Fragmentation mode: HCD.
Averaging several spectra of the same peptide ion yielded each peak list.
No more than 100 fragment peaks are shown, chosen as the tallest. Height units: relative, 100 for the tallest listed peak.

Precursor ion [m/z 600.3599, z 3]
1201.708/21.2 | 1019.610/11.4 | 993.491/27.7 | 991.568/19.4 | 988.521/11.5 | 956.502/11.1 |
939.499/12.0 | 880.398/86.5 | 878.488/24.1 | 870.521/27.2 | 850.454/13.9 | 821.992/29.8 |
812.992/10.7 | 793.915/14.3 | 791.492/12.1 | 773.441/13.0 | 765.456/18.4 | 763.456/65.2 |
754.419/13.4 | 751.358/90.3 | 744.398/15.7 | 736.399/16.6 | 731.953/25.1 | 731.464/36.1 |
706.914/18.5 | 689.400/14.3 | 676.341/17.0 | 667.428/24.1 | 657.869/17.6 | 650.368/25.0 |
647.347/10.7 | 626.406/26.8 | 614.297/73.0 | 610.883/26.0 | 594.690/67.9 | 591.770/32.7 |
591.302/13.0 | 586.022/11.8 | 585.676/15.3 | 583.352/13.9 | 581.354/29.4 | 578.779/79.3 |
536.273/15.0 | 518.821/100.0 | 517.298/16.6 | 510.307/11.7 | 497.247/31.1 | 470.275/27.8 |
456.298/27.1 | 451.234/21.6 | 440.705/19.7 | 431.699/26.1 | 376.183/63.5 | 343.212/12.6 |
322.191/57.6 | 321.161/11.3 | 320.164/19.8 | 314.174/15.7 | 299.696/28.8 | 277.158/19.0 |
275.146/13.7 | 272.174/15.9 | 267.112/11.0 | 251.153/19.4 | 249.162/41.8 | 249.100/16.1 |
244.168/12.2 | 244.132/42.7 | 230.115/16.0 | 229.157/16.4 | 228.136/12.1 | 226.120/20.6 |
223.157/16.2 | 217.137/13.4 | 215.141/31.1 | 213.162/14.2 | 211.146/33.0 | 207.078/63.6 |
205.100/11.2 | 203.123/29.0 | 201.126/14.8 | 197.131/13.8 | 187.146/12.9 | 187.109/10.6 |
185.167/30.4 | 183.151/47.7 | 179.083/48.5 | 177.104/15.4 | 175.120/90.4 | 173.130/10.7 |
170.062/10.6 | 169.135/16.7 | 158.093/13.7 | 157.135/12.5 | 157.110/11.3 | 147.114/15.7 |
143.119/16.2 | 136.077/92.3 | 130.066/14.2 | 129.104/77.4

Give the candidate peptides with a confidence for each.
#1 RLTARPILDIALQYR: very strong

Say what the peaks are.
[(175.120, "y1"), (650.368, "y5"), (763.456, "y6"), (878.488, "y7"), (991.568, "y8"), (1201.708, "y10"), (765.456, "y13++"), (821.992, "y14++"), (299.696, "b5++"), (518.821, "b9++"), (610.883, "b11++"), (667.428, "b12++"), (731.464, "b13++"), (812.992, "b14++"), (157.110, "y1-H2O"), (158.093, "y1-NH3"), (321.161, "y2-NH3"), (581.354, "b5-NH3"), (791.492, "b7-NH3"), (1019.610, "b9-NH3"), (510.307, "b9-NH3++"), (594.690, "prec-NH3+++"), (136.077, "immonium Y"), (731.953, "b13++ iso1")]

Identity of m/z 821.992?
m/z 821.992 represents y14++, namely the last 14 residues (LTARPILDIALQYR), charge 2+.

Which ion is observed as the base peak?
The peak at m/z 518.821 comes from b9++, that is, the first 9 residues (RLTARPILD), charge 2+.

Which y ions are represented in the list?
y1, y5, y6, y7, y8, y10, y13 and y14.

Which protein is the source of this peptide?
Right origin-binding protein (rob, P0ACI0), residues 67 to 81.